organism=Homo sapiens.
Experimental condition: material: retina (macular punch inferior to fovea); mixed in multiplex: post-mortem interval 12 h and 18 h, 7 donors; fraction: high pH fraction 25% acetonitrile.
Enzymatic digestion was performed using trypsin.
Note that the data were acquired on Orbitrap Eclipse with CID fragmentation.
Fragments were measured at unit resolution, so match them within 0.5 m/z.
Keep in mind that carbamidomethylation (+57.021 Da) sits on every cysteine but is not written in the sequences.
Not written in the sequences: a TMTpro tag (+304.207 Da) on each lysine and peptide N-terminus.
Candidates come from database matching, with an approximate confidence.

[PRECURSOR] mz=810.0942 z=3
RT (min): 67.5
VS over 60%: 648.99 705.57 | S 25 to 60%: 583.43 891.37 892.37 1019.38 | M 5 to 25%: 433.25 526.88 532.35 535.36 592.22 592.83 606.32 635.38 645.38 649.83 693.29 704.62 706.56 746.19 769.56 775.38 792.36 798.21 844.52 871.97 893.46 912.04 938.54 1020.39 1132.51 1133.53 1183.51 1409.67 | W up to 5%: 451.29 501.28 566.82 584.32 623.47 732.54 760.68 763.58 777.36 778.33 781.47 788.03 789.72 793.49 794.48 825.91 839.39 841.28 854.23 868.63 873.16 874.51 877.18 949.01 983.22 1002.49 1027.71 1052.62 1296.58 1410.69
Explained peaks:
  535.36 y5
  693.29 y7
  891.37 y9
  1019.38 y10
  1132.51 y11
  566.82 y11^2
  623.47 y12^2
  781.47 b4
  1183.51 b8
  592.22 b8^2
  1296.58 b9
  648.99 b9^2
  1409.67 b10
  705.57 b10^2
  769.56 b11^2
  912.04 b14^2
  777.36 y8-17
  583.43 b8-18^2
  892.37 y9 M+1
  1020.39 y10 M+1
  1133.53 y11 M+1
  1410.69 b10 M+1
Hits:
1. R[+0.9840]ATFSDSLLIQPTSAGSTDR [probable]
Elemental formula: C97[13C]7H171N27[15N]2O37 | Mass error: +1.7 ppm | Share of listed intensity explained: 65% | Source protein: Isoform 4 of Microtubule-associated protein 2 (MAP2, P11137-4) | Protein positions: 201-220 | Organism: Homo sapiens | Residues the ladder does not order: R1-F4, S5-L8, P12-T13, G16-R20